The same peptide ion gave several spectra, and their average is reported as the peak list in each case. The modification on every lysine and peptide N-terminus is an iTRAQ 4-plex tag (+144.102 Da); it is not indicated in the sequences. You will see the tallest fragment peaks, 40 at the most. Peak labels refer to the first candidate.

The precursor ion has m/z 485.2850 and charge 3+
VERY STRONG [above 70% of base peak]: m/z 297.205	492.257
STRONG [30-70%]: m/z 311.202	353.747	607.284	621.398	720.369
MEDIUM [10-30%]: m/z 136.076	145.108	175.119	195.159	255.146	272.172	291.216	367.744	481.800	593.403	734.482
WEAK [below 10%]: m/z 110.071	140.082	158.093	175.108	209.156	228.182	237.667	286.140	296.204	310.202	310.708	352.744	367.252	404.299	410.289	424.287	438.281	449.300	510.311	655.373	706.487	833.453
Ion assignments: 175.119 -> y_1, 272.172 -> y_2, 492.257 -> y_4, 607.284 -> y_5, 720.369 -> y_6, 833.453 -> y_7, 209.156 -> b_1^2+, 237.667 -> b_2^2+, 621.398 -> b_3, 311.202 -> b_3^2+, 734.482 -> b_4, 367.744 -> b_4^2+, 424.287 -> b_5^2+, 481.800 -> b_6^2+, 510.311 -> b_7^2+, 158.093 -> y_1-NH3, 255.146 -> y_2-NH3, 593.403 -> a_3, 706.487 -> a_4, 286.140 -> internal-LDG, 136.076 -> imm. Y, 145.108 -> cleaved tag
Sequence: KGFILDGYPR - 0.99
Modifications: only the fixed ones | Species: Plasmodium falciparum | Order not fixed by the main ion series: none

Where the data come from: Species sampled: Plasmodium falciparum. Fragmentation: HCD.